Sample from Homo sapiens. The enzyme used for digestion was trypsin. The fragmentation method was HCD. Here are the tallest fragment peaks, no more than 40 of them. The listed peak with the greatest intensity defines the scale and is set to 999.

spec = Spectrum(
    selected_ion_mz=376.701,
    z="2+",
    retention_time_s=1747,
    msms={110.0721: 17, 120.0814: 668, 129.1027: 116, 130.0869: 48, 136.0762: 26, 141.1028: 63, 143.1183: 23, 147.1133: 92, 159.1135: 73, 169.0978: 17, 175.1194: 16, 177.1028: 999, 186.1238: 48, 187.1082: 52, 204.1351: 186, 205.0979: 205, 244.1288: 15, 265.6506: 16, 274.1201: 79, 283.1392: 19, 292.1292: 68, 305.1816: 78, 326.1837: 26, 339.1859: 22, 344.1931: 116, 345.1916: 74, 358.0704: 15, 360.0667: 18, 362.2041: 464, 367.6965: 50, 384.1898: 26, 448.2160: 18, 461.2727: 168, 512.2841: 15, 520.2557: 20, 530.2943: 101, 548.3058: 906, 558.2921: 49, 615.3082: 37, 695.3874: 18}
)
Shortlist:
1) GFSVGTGK [99%]
Molecular formula: C33H53N9O11 | Monoisotopic mass: 751.3865 Da | Bond coverage: 6 of 7 | Protein: Phospholipase B1, membrane-associated (PLB1, Q6P1J6) | Residues: 453-460 | Species: Homo sapiens | Measured neutral mass: 751.387 Da
Fragment ions:
immonium F 120.0814
y1-H2O 129.1027
y1-NH3 130.0869
y1 147.1133
a2 177.1028
y2-H2O 186.1238
y2-NH3 187.1082
y2 204.1351
b2 205.0979
int SVG 244.1288
y6-H2O²⁺ 265.6506
b3-H2O 274.1201
b3 292.1292
y3 305.1816
y7-H2O²⁺ 339.1859
y4-H2O 344.1931
y4 362.2041
prec-H2O²⁺ 367.6965
b5 448.2160
y5 461.2727
y6-H2O 530.2943
y6 548.3058